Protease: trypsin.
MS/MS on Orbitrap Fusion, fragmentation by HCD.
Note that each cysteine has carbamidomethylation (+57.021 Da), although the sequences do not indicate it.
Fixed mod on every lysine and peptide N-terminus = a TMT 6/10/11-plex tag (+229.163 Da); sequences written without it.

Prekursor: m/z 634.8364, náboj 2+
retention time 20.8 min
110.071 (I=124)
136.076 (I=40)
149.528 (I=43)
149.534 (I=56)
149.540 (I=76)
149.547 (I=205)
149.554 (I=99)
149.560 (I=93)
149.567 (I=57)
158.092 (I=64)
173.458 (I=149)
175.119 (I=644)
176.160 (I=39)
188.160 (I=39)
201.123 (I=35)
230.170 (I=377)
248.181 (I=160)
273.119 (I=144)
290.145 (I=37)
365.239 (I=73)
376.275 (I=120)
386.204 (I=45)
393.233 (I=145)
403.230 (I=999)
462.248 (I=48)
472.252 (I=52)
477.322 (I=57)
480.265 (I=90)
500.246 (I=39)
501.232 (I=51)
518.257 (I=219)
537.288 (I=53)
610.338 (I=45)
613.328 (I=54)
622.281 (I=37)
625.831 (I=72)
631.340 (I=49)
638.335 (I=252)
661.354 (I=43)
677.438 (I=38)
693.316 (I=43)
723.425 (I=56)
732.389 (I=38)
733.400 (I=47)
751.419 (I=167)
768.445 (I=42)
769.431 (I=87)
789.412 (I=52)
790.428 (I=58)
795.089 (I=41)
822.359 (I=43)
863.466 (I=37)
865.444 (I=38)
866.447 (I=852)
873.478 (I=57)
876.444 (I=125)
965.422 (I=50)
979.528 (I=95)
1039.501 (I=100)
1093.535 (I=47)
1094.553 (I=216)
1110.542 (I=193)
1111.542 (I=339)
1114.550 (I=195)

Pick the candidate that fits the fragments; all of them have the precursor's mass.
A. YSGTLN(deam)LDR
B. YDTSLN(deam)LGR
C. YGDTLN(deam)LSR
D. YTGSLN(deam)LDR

Option A. The b and y ion matches total 16 for A, 4 for B, 4 for C and 12 for D.

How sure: firm
Interpreted peaks:
136.076  Imm-Y
158.092  y1-NH3
175.119  y1
230.170  whole tag
273.119  y2-NH3
290.145  y2
365.239  a1
386.204  y3-NH3
393.233  b1
403.230  y3
480.265  b2
500.246  y4-H2O
501.232  y4-NH3
518.257  y4
537.288  b3
610.338  a4
613.328  y5-H2O
625.831  prec-H2O^2
631.340  y5
638.335  b4
723.425  a5
732.389  y6
751.419  b5
789.412  y7
866.447  b6
876.444  y8
979.528  b7
1094.553  b8